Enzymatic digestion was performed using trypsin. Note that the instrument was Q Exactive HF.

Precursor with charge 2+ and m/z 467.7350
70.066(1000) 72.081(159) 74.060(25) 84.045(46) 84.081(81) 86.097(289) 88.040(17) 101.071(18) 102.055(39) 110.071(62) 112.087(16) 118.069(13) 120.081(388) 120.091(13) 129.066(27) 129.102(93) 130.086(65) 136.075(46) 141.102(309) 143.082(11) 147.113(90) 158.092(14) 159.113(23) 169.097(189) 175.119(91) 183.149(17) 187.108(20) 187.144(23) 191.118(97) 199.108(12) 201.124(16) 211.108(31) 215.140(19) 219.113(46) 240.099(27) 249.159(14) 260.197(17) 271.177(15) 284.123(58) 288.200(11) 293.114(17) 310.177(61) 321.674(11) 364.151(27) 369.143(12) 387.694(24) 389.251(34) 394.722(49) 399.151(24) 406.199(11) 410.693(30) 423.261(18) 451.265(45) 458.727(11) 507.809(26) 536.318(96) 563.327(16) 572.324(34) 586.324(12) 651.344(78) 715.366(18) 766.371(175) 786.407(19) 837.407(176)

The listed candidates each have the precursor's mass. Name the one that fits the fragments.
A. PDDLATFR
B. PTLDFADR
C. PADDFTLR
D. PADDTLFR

PADDFTLR, labeled C. b and y ions with a match: 2 for A, 3 for B, 10 for C and 8 for D.

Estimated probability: 99%
What each peak is:
- Imm-P, 70.066
- Imm-T, 74.060
- Imm-L/I, 86.097
- Imm-D, 88.040
- Imm-R-17, 112.087
- Imm-F, 120.081
- a2, 141.102
- y1-17, 158.092
- b2, 169.097
- y1, 175.119
- internal-TL-28, 187.144
- internal-TL, 215.140
- y2-17, 271.177
- b3, 284.123
- y2, 288.200
- internal-DFT, 364.151
- y3, 389.251
- b4, 399.151
- y7-17^2, 410.693
- precursor-18^2, 458.727
- y4, 536.318
- y5, 651.344
- y6, 766.371
- y7, 837.407